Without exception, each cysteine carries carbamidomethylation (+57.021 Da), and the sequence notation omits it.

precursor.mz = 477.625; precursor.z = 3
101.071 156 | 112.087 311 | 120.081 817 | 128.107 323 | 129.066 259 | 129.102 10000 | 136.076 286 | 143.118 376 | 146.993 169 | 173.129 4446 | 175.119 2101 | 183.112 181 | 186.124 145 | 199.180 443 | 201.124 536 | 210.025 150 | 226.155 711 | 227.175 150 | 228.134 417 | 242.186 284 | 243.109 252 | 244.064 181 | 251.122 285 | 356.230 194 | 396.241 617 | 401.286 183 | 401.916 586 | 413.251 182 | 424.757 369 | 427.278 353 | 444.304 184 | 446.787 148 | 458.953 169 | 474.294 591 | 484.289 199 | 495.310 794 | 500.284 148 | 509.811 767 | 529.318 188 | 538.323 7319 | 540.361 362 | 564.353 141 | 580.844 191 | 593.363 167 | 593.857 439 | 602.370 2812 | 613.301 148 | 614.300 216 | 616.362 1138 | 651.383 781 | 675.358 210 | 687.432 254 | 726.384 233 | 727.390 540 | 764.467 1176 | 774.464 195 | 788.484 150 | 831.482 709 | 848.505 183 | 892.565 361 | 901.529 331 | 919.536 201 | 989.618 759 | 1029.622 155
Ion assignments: 101.071 is internal GA-CO; 112.087 is imm R-NH3; 120.081 is imm F; 129.066 is internal GA; 175.119 is y1; 186.124 is internal KG; 199.180 is internal LL-CO; 227.175 is internal LL; 228.134 is b3; 242.186 is internal IK; 356.230 is b4; 401.916 is y11^3+; 413.251 is b5; 424.757 is y7^2+; 427.278 is y3-NH3; 444.304 is y3; 474.294 is y8^2+; 484.289 is b6; 509.811 is y9^2+; 529.318 is y10-H2O^2+; 538.323 is y10^2+; 540.361 is y4-NH3; 593.363 is y11-H2O^2+; 593.857 is y11-NH3^2+; 602.370 is y11^2+; 774.464 is y6-NH3; 831.482 is y7-NH3; 848.505 is y7
Best hit: GGIKGAVGSFLLRR
Assignment confidence: high, 99%
Chemical formula: C64H111N21O16; Calculated monoisotopic mass: 1429.8518 Da; Matched intensity: 44%; Bond coverage: 7 of 13; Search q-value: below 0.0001; Protein: LIM zinc-binding domain-containing protein (LtaPh_1911800, A0A640KE94); Species: Leishmania tarentolae; Precursor neutral mass: 1429.853 Da

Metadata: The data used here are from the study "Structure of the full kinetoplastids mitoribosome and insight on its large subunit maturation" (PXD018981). Species in the dataset: Leishmania tarentolae and Trypanosoma cruzi cruzi. Protease used: trypsin. The mass spectrometer used was Q Exactive, with HCD as the fragmentation method.